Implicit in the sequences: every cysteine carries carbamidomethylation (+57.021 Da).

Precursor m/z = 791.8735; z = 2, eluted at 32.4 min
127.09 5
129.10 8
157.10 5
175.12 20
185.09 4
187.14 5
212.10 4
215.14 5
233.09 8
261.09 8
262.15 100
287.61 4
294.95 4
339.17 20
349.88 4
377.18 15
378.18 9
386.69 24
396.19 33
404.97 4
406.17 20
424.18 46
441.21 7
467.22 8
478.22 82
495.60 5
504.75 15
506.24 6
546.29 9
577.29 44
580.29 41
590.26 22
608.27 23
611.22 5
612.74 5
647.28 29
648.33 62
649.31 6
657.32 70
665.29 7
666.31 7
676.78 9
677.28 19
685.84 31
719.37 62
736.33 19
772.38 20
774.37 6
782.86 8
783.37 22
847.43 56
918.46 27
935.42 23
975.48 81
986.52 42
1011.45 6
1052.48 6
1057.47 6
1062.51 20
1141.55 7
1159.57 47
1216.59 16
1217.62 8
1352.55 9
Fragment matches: [(262.15, "y_2"), (478.22, "y_4"), (975.48, "y_10"), (657.32, "y_14²⁺"), (719.37, "y_7"), (648.33, "y_6"), (847.43, "y_8"), (1159.57, "y_12"), (424.18, "b_5"), (577.29, "y_5"), (580.29, "y_12²⁺"), (396.19, "a_5"), (685.84, "y_15²⁺"), (647.28, "b_8-H2O"), (918.46, "y_9"), (608.27, "b_7"), (935.42, "b_11"), (590.26, "b_7-H2O"), (1062.51, "y_11"), (406.17, "b_5-H2O"), (339.17, "int PGPS"), (175.12, "y_1"), (736.33, "b_9"), (1216.59, "y_13"), (377.18, "y_3"), (467.22, "int PGPSGA"), (1141.55, "y_12-H2O"), (665.29, "b_8"), (441.21, "int PSGAQ"), (185.09, "a_2"), (212.10, "int GPG")]
Proposed peptide: (-17.03)-QTGPGPSGAQAAVTDSR - 0.99
Molecular formula: C64H103N21O26; Theoretical neutral mass: 1581.7383 Da; Mass error: -3.7 ppm; Bond coverage: 15 of 16; Protein match: Protocadherin alpha-C2 (PCDHAC2, Q9Y5I4); Protein positions: 814-830; Taxon: Homo sapiens; Neutral mass: 1581.732 Da

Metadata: The sample originates from Homo sapiens. MS/MS fragmentation: HCD.